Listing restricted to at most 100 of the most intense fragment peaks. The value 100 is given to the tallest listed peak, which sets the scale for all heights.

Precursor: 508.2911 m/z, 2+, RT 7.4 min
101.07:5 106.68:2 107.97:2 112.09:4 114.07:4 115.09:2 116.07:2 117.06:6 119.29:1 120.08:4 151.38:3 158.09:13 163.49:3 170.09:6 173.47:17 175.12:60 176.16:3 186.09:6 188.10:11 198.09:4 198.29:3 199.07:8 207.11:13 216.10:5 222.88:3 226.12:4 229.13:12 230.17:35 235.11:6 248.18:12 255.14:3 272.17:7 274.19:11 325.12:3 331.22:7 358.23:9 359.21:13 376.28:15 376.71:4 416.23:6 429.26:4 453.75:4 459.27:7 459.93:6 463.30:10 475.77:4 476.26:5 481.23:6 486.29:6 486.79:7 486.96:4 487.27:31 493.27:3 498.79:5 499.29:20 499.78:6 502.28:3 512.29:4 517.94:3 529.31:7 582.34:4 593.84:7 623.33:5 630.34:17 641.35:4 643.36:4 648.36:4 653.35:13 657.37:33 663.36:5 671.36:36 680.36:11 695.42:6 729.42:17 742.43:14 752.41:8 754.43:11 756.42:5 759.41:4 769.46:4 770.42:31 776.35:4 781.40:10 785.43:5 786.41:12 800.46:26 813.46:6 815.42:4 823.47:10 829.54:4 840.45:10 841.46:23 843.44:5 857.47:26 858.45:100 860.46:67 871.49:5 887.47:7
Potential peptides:
#1 (tmt)-EGAPSVAR: 90%
Molecular formula: C40[13C]4H75N12[15N]O14
Error: +1.5 ppm
Explained intensity: 36%
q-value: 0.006
Source protein: non-specific serine/threonine protein kinase (CHLRE_14g619166v5, A0A2K3CXV1)
Organism: Chlamydomonas reinhardtii
Neutral mass: 1014.568 Da
Order not fixed by the main ion series: P4-S5
Assignments: 175.12 [y1], 529.31 [y5], 657.37 [y7], 359.21 [b1], 416.23 [b2], 487.27 [b3], 671.36 [b5], 770.42 [b6], 841.46 [b7], 158.09 [y1-NH3], 229.13 [y2-NH3], 512.29 [y5-NH3], 582.34 [y6-H2O], 653.35 [b5-H2O], 752.41 [b6-H2O], 331.22 [a1], 459.27 [a3], 643.36 [a5], 742.43 [a6], 813.46 [a7], 499.78 [precursor-NH3++], 226.12 [GAP internal], 112.09 [imm(R-NH3)], 230.17 [intact tag]

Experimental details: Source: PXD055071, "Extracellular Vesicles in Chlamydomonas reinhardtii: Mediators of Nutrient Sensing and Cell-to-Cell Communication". The sample analysed here came from Chlamydomonas reinhardtii. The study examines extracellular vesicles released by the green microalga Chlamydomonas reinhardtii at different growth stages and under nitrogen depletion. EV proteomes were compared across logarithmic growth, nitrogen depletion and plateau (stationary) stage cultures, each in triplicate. Sample details: material: extracellular vesicles from culture medium. The digest was prepared with trypsin. Instrument used: Orbitrap Fusion. Fragmentation used: HCD.